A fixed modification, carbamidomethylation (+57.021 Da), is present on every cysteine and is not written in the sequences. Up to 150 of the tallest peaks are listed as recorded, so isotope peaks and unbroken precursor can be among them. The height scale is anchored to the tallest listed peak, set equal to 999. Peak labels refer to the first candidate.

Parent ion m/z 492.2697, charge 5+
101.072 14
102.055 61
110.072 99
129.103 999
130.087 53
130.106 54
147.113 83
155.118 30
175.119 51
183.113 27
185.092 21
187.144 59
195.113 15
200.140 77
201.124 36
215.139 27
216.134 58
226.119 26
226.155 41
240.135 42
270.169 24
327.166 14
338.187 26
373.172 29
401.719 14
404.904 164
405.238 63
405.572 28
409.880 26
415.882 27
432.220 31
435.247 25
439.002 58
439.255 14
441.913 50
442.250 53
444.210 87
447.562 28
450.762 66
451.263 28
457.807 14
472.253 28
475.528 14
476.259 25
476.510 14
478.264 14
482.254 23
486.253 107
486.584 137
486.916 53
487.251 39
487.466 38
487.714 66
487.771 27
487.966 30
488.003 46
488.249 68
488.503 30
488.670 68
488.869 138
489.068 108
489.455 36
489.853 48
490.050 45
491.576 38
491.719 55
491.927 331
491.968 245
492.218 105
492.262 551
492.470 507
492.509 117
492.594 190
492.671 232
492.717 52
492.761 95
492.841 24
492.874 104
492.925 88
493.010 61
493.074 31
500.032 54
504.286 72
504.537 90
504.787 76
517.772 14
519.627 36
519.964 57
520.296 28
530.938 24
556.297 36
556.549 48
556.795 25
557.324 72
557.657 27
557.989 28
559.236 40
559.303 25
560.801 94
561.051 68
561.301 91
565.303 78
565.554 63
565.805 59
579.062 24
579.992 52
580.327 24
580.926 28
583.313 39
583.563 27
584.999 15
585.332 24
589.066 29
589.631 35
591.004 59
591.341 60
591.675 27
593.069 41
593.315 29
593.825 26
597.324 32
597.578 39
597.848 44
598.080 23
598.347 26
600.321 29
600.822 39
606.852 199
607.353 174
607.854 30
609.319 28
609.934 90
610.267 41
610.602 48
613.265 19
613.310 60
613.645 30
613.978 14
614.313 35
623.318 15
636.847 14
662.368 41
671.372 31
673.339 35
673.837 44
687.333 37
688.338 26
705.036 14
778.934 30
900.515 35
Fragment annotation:
147.113 y1 +K
338.187 y6^2+
900.515 y8 +PK
450.762 y8^2+
606.852 y11^2+ +PSK
404.904 y11^3+
671.372 y12^2+ +E
778.934 y14^2+ +SK
519.627 y14^3+
557.324 y15^3+ +L
591.004 y16^3+ +T
200.140 b2 +AK
444.210 b4 +ED
559.236 b5 +D
687.333 b6 +K
623.318 b11^2+
415.882 b11^3+
129.103 y1-18
130.087 y1-17
442.250 y8-17^2+
597.848 y11-18^2+
662.368 y12-18^2+
183.113 b2-17
488.670 prec-18^5+
488.869 prec-17^5+
373.172 internal KED
102.055 Imm-E
130.106 y1-18 isotope
405.238 y11^3+ isotope
405.572 y11^3+ 2nd isotope
451.263 y8^2+ isotope
489.068 prec-17^5+ isotope
519.964 y14^3+ isotope
520.296 y14^3+ 2nd isotope
557.657 y15^3+ isotope
557.989 y15^3+ 2nd isotope
591.341 y16^3+ isotope
591.675 y16^3+ 2nd isotope
598.347 y11-18^2+ isotope
607.353 y11^2+ isotope
607.854 y11^2+ 2nd isotope
688.338 b6 isotope
Peptide call: AKEDDKTLSKEPSKPKAEKAEK 0.99
Mods: none; Chemical formula: C105H181N29O38; Theoretical neutral mass: 2456.3122 Da; Mass error: -0.0 ppm; Share of listed intensity explained: 34%; Protein: Neurofilament heavy polypeptide (NEFH, P12036); Residues: 975-996; Protein's organism: Homo sapiens; Order not fixed by the main ion series: A1-K2, E3-D4, S9-K10, P12-K14, P15-K16, A17-E21

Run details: Species sampled: Homo sapiens. Experimental condition: strain: K562; material: cytoplasmic fraction; extract: total protein; method: nanoLC-MS/MS Q Exactive Plus, data-dependent. The sample was digested using trypsin. Which fragmentation method? HCD.